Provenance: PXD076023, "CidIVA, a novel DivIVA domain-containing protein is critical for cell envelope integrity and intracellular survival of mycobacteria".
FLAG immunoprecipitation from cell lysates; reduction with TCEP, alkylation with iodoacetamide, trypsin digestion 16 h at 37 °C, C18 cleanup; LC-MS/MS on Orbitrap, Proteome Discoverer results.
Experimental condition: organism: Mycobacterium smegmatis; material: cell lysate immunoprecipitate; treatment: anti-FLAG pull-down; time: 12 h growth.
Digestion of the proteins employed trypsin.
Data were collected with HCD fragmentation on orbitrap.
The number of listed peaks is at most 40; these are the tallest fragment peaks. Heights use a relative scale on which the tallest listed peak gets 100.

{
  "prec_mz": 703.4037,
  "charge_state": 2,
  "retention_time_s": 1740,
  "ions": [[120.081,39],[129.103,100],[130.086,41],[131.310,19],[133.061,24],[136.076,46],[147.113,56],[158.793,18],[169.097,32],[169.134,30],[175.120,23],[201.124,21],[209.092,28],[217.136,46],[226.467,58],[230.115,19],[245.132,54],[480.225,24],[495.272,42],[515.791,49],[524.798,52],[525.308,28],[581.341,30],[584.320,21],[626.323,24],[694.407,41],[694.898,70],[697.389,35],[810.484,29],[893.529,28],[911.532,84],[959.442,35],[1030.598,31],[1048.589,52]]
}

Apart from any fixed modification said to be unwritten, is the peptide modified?
Negative.

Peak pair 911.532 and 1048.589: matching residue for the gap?
Subtraction gives 137.057, which matches the residue mass of histidine (H) (137.059).

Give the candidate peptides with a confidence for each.
* MLLHTILAHTQK (secure)

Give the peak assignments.
m/z 129.103: y1-H2O
m/z 130.086: y1-NH3
m/z 147.113: y1
m/z 217.136: a2
m/z 230.115: int. TQ
m/z 245.132: b2
m/z 495.272: b4
m/z 515.791: b9++
m/z 524.798: y9++
m/z 581.341: y10++
m/z 584.320: y5
m/z 810.484: y7
m/z 893.529: b8
m/z 911.532: y8
m/z 1048.589: y9

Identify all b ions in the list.
b2, b4, b8 and b9.

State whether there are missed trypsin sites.
Zero missed sites.